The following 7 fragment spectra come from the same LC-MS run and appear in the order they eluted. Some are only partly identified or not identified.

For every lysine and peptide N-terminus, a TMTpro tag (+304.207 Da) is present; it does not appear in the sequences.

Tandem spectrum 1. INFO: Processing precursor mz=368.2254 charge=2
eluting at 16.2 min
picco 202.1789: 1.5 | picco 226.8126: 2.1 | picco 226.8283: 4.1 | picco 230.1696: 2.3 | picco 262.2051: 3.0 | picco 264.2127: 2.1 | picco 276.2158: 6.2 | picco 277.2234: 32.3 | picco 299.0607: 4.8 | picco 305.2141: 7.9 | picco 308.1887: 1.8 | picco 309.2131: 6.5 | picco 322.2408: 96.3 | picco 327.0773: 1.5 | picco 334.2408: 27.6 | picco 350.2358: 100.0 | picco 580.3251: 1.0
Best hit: no confident match

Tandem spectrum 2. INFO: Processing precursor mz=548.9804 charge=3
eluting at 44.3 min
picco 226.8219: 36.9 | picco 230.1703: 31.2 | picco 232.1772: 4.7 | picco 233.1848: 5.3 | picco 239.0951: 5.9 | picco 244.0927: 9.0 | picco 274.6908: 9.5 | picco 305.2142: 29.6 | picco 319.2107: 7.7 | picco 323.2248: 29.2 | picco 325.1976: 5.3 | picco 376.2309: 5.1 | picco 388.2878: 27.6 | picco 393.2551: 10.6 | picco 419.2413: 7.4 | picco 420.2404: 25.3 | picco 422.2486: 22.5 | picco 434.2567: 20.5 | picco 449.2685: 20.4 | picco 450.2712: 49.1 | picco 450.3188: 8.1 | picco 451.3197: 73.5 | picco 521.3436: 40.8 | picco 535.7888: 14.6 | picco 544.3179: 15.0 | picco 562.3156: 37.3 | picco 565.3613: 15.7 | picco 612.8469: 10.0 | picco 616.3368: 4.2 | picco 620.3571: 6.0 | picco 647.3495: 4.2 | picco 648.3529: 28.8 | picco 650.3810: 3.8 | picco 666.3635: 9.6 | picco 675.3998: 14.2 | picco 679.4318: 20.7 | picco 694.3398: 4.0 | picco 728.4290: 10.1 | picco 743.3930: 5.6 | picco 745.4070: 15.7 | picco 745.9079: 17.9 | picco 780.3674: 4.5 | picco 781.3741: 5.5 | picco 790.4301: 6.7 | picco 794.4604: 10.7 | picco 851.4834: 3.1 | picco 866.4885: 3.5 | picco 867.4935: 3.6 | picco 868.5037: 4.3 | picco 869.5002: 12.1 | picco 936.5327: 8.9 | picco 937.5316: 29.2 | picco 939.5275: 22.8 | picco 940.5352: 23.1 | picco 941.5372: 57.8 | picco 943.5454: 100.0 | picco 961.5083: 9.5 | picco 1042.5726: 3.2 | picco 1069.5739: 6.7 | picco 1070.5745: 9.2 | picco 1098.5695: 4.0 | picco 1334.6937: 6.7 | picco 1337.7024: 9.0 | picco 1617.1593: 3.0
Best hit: none found

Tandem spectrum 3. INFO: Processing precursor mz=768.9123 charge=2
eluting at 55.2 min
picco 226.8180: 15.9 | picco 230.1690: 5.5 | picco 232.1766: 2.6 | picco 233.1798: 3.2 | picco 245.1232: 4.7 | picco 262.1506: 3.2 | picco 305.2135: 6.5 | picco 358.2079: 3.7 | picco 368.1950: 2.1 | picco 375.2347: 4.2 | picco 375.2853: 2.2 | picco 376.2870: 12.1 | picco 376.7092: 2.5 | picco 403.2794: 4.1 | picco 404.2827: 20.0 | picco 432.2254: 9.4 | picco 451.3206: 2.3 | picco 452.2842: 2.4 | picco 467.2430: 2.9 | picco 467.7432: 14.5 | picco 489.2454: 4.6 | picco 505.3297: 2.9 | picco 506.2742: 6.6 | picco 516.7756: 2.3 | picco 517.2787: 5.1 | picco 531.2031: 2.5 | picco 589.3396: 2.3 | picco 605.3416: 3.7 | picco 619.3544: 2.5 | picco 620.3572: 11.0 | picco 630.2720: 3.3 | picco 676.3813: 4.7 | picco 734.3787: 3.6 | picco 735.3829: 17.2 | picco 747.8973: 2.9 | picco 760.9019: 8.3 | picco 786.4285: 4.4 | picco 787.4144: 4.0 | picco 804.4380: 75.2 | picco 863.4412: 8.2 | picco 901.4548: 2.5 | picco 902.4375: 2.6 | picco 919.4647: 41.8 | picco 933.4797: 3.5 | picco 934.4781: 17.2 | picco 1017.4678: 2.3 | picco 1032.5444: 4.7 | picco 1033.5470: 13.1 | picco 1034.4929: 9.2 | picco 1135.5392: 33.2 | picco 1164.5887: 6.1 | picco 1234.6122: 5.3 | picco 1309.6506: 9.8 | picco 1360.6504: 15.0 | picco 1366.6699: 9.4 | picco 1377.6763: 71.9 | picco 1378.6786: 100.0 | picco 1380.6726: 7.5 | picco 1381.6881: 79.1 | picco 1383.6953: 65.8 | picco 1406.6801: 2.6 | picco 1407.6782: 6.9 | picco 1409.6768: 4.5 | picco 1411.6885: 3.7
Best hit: unidentified
A peptide near this m/z would explain some peaks: VTDDQAVMLSR, charge 2, m/z 769.91; its peaks: y2 262.1506, y3 375.2347, b2 505.3297, y4 506.2742, y5 605.3416, b3 620.3572, y6 676.3813, b4 735.3829, y7 804.4380, b5 863.4412, y8 919.4647, b6 934.4781, b7 1033.5470, y9 1034.4929, y10 1135.5392, b8 1164.5887

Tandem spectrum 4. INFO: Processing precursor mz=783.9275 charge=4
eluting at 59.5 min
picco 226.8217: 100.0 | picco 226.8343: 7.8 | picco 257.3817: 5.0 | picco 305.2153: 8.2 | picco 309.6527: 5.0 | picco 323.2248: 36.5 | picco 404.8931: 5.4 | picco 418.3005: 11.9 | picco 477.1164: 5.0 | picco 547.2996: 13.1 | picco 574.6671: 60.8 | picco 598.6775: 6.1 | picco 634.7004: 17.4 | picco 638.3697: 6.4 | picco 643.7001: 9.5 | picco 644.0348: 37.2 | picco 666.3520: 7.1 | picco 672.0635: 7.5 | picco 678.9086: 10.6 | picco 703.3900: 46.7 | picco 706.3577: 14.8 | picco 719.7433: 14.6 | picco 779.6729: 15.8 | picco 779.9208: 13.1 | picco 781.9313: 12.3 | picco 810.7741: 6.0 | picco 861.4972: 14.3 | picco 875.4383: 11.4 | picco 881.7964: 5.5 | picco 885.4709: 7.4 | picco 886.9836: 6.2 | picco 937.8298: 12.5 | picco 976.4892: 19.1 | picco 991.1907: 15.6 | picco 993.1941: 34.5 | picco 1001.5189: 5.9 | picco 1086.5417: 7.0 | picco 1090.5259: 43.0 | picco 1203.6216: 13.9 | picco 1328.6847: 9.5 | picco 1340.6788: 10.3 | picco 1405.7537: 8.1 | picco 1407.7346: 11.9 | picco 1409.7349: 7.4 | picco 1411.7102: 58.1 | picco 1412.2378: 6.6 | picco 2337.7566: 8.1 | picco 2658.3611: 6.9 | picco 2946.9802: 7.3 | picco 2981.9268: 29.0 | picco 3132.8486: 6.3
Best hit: unknown

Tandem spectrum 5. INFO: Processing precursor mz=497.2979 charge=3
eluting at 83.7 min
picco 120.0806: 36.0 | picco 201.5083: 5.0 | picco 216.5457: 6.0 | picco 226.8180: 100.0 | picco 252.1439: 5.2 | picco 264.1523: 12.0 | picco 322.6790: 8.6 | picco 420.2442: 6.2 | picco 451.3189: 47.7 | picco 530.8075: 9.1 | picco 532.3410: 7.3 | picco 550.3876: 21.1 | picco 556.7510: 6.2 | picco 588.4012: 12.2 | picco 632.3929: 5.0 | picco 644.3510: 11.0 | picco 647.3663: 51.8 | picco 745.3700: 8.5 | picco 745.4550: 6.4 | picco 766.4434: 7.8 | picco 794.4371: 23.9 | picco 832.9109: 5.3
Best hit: no reliable match

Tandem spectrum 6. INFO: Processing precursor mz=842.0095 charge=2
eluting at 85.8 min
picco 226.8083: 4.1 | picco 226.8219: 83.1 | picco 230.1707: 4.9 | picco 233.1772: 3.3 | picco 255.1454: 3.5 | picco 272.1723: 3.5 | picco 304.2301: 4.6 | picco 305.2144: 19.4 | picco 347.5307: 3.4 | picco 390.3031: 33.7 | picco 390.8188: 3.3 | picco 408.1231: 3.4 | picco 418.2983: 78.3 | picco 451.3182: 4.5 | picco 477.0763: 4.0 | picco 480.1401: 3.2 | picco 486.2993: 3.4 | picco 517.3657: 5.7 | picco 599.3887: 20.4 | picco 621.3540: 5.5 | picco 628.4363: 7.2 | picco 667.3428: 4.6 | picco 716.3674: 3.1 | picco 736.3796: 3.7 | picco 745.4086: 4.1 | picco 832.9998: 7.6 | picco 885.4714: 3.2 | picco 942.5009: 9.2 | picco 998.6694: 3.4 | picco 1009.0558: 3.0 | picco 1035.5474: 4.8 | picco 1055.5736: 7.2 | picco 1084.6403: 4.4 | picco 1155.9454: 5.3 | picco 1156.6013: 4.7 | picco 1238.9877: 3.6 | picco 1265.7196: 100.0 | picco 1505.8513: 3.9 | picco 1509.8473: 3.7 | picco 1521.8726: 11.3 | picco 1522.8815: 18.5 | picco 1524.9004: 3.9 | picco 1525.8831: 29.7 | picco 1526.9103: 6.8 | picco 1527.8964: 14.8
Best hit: IPILGNGDILTPR - more likely than not, 75%; LPILGNGDILTPR - less likely, 20%
Assignments for the first candidate:
272.1723,y2
486.2993,y4
599.3887,y5
885.4714,y8
942.5009,y9
1055.5736,y10
1265.7196,y12
418.2983,b1
628.4363,b3
1084.6403,b8
255.1454,y2-NH3
390.3031,a1
832.9998,precursor-H2O++
305.2144,intact tag

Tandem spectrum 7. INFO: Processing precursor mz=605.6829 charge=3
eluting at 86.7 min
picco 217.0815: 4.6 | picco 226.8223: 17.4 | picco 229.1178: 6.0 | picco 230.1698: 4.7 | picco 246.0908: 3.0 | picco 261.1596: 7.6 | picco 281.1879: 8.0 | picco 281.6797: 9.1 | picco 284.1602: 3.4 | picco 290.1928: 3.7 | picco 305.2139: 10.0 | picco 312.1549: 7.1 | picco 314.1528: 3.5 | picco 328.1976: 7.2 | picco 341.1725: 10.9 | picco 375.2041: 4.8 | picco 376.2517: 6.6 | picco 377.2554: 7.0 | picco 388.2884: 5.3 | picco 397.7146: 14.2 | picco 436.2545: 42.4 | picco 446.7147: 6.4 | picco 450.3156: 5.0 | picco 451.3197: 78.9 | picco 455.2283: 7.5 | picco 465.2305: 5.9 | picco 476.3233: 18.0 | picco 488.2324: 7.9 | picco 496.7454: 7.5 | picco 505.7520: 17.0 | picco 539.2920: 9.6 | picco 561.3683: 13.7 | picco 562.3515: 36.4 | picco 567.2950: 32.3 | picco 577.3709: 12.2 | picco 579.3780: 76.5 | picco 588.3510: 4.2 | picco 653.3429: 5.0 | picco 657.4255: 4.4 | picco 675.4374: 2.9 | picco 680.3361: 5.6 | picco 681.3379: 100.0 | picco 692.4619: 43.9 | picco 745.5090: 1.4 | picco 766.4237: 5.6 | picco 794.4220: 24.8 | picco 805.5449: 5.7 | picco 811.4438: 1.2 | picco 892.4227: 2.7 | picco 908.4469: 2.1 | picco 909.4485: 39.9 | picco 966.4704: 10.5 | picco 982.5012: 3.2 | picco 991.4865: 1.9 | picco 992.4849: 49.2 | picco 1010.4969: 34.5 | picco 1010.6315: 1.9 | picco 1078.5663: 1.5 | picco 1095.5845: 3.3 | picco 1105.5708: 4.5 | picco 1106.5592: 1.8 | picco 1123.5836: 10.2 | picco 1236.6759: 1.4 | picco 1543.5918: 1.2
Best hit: MMNLDTLLQK - almost certain, 99%
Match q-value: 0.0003
Species: Bdellovibrio bacteriovorus
Assignments:
451.3197,y1
579.3780,y2
290.1928,y2++
692.4619,y3
805.5449,y4
436.2545,b1
567.2950,b2
681.3379,b3
794.4220,b4
909.4485,b5
1010.4969,b6
1123.5836,b7
561.3683,y2-H2O
562.3515,y2-NH3
281.6797,y2-NH3++
675.4374,y3-NH3
892.4227,b5-NH3
992.4849,b6-H2O
1105.5708,b7-H2O
1106.5592,b7-NH3
653.3429,a3
766.4237,a4
982.5012,a6
1095.5845,a7
217.0815,DT internal
229.1178,LD internal
246.0908,MN internal
305.2139,intact tag

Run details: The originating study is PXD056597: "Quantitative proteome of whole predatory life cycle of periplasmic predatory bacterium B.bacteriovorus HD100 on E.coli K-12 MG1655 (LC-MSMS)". The sample under study is from Bdellovibrio bacteriovorus HD100. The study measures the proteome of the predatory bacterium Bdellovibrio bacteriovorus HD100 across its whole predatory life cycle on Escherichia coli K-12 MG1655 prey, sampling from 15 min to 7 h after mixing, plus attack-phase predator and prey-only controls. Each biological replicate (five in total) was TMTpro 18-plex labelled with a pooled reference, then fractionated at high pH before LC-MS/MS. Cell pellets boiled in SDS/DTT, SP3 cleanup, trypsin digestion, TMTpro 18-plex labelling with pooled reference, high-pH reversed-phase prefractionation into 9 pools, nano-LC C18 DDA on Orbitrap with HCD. Recorded for this sample: strain: HD100 and K-12 MG1655; material: cell pellet; genotype: wild type; medium: Ca/HEPES buffer. The peptides come from proteins digested with trypsin. Mass spectrometer used: Orbitrap Fusion Lumos.